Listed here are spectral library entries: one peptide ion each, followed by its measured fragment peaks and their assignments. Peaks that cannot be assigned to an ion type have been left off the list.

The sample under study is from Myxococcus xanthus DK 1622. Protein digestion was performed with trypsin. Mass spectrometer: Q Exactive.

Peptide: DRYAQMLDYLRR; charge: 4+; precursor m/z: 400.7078
112.087  12 [R-NH3 immonium]
136.076  64 [Y immonium]
157.109  5 [y1-H2O]
158.093  5 [y1-NH3]
175.119  63 [y1]
201.123  18 [LD-CO internal]
217.137  25 [ML-CO internal]
229.118  3 [LD internal]
245.132  6 [ML internal]
255.109  42 [b2-NH3]
272.135  68 [b2]
295.675  3 [y4-NH3++]
304.187  100 [y4++]
314.193  7 [y2-NH3]
361.701  33 [y5++]
407.203  16 [a3]
418.243  76 [y6++]
427.278  12 [y3-NH3]
435.199  60 [b3]
478.240  22 [a4]
483.763  78 [y7++]
506.236  49 [b4]
539.280  56 [y8-NH3++]
547.794  9 [y8++]
590.342  15 [y4-NH3]
606.300  8 [a5]
634.293  28 [b5]
705.367  22 [y5-NH3]
722.394  3 [y5]
818.451  5 [y6-NH3]
Match probability: 0.99

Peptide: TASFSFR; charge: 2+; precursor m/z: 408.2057
60.045  4 [S immonium]
74.061  37 [a1]
112.087  2 [R-NH3 immonium]
120.081  21 [F immonium]
145.097  100 [a2]
158.093  5 [y1-NH3]
173.092  38 [b2]
175.119  16 [y1]
207.113  14 [SF-CO internal]
235.108  6 [SF internal]
242.114  2 [b3-H2O]
260.124  2 [b3]
305.161  5 [y2-NH3]
313.159  5 [y5-H2O++]
322.140  2 [SFS internal]
322.187  3 [y2]
392.193  4 [y3-NH3]
556.289  12 [y4]
625.311  3 [y5-H2O]
626.298  2 [y5-NH3]
643.320  58 [y5]
696.345  1 [y6-H2O]
714.357  9 [y6]
Match probability: 0.99

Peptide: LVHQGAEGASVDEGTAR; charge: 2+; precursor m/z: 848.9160
175.119  21 [y1]
237.135  5 [VH internal]
266.125  41 [HQ internal]
332.208  9 [b3-H2O]
350.219  88 [b3]
404.225  17 [y4]
478.275  28 [b4]
533.265  36 [y5]
535.294  5 [b5]
606.339  6 [b6]
648.290  6 [y6]
665.306  4 [y14-H2O++]
734.329  5 [y15-NH3++]
735.376  9 [b7]
742.839  99 [y15++]
834.396  14 [y8]
840.400  15 [precursor-NH3++]
905.428  7 [y9]
962.454  35 [y10]
1091.498  23 [y11]
1162.534  6 [y12]
1219.555  100 [y13]
1330.588  20 [y14-NH3]
1347.607  37 [y14]
Match probability: 0.99

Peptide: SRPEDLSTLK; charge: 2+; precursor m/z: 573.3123
84.045  5 [E-H2O immonium]
84.082  49 [K-NH3 immonium]
86.097  100 [L/I immonium]
101.108  3 [K immonium]
102.056  4 [E immonium]
112.088  10 [R-NH3 immonium]
129.102  67 [y1-H2O]
130.086  32 [y1-NH3]
147.113  46 [y1]
173.129  4 [LS-CO internal]
183.113  5 [LS-H2O internal]
201.124  8 [LS internal]
227.114  13 [b2-NH3]
244.142  5 [b2]
260.198  15 [y2]
451.748  3 [y8++]
470.239  3 [b4]
585.256  16 [b5]
698.352  5 [b6]
767.375  9 [b7-H2O]
785.379  8 [b7]
868.422  8 [b8-H2O]
886.426  19 [b8]
902.490  3 [y8]
971.521  11 [a9]
999.522  5 [b9]
Match probability: 0.99